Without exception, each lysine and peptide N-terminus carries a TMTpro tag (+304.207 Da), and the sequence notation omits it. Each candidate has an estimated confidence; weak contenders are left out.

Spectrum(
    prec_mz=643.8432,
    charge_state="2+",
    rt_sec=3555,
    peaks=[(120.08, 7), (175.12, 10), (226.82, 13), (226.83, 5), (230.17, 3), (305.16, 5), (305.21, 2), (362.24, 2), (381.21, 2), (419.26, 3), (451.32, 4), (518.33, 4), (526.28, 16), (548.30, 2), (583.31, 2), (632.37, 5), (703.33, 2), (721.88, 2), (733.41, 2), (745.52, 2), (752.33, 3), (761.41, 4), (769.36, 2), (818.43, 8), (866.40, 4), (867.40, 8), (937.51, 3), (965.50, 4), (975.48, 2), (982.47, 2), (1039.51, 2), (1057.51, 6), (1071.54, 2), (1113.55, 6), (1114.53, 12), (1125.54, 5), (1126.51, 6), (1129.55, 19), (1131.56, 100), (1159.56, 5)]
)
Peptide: GGVNEGFFR
ID confidence: confident, 99%
Mods: only the fixed ones
Calculated mass: 1285.6740 Da
Mass error: -1.7 ppm
Intensity explained: 27%
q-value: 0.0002
Protein match: VWFA domain-containing protein (Bd0412, Q6MQP8)
Taxon: Bdellovibrio bacteriovorus
Neutral mass: 1285.672 Da
Assigned peaks:
120.08 → imm(F)
175.12 → y1
305.16 → y2-NH3
305.21 → tag ion
362.24 → b1
419.26 → b2
518.33 → b3
526.28 → y4
632.37 → b4
733.41 → a5
752.33 → y6-NH3
761.41 → b5
769.36 → y6
818.43 → b6
937.51 → a7
965.50 → b7

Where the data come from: Sample from Bdellovibrio bacteriovorus HD100. Cleavage enzyme: trypsin. Spectra from Orbitrap Fusion Lumos.